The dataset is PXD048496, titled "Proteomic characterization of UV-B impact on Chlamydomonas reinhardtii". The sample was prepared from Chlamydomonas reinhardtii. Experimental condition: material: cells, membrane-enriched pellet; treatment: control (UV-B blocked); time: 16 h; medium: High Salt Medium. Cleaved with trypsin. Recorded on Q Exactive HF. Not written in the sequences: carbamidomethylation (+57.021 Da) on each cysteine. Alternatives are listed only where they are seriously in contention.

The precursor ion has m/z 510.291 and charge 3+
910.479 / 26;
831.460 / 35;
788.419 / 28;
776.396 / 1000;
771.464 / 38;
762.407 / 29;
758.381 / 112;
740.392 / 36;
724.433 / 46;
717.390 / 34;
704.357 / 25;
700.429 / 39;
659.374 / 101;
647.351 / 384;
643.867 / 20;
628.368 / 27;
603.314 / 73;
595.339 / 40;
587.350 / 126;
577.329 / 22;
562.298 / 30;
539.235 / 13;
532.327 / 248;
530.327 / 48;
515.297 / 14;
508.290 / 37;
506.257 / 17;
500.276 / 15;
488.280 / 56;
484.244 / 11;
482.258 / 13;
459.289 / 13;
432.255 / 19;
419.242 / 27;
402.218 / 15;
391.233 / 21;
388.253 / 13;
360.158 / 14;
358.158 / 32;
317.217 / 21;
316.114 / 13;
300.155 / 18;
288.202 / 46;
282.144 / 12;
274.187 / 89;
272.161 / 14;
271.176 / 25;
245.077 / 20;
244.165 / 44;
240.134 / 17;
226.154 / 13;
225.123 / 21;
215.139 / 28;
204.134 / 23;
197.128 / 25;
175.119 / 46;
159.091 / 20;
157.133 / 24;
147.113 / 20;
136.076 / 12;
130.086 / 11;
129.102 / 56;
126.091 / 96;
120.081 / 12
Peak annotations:
  129.102 y1-18
  130.086 y1-17
  147.113 y1
  204.134 y2
  215.139 a2
  225.123 b2-18
  317.217 y3
  388.253 y4
  459.289 y5
  482.258 b4-18
  500.276 b4
  515.297 y10(2+)
  530.327 y6
  562.298 b10-18(2+)
  595.339 b5-18
  643.867 y12(2+)
  659.374 y7
  724.433 b6-17
  788.419 y8
Rank 1: ELEKLKEEAAALGK
Match confidence: 0.90
Modifications: none | Measured neutral mass: 1527.851 Da | Stretches of unproven order: E1-L2, E3-K4, L5-K6